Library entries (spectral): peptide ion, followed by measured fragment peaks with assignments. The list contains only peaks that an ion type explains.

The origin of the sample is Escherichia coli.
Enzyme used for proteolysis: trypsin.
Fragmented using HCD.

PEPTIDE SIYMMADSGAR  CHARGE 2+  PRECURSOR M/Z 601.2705
173.128 999 a2
175.119 285 y1
201.123 403 b2
267.116 263 int YM-CO
295.110 167 int YM
364.186 286 b3
390.210 392 y4
505.237 201 y5
576.274 528 y6
707.313 998 y7
838.355 736 y8
1001.417 876 y9
ID confidence: confident